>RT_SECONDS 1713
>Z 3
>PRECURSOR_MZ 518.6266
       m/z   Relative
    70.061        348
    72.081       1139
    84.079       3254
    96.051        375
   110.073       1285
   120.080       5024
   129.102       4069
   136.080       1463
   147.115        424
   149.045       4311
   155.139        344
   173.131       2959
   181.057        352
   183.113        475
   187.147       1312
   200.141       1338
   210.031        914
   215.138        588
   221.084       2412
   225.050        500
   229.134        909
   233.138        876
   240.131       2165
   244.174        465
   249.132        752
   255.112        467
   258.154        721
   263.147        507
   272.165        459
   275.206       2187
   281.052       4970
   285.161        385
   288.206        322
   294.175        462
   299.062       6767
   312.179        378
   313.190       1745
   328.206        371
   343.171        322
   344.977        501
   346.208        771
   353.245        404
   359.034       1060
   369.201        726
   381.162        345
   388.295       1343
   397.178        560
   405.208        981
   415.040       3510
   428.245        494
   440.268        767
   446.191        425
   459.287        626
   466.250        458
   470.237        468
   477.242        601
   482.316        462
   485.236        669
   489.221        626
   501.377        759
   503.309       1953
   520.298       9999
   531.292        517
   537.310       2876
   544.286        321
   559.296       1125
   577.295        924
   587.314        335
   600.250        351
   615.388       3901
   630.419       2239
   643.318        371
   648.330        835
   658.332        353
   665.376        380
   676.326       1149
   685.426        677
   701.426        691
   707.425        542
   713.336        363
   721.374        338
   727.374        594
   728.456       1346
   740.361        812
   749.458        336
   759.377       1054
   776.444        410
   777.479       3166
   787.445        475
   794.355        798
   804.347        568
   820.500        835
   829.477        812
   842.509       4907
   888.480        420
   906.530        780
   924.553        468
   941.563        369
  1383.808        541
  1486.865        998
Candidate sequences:
* EKFTAAEFEILKK [99%]
Elemental formula: C73H116N16O21
Monoisotopic mass: 1552.8501 Da
Bond coverage: 9 of 12
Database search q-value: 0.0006
Protein match: Intraflagellar transport protein 52 homolog (IFT52, Q9Y366)
Taxon: Homo sapiens
Observed mass: 1552.858 Da
Identified fragments: 84.079: immonium K-NH3, 120.080: immonium F, 129.102: y1-H2O, 147.115: y1, 240.131: b2-H2O, 275.206: y2, 388.295: y3, 405.208: b3, 501.377: y4, 559.296: b5-H2O, 577.295: b5, 630.419: y5, 648.330: b6, 759.377: b7-H2O, 777.479: y6, 906.530: y7

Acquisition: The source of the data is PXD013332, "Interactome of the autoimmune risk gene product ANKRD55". The sample was prepared from Homo sapiens. Recorded for this sample: strain: HEK293; material: cells; genotype: overexpression of FLAG-ANKRD55 isoform 001; extract: total protein extract, FLAG immunoprecipitate; method: nanoLC-MS/MS, LTQ Orbitrap XL, DDA CID. Digestion protease: trypsin. Fragmented using CID.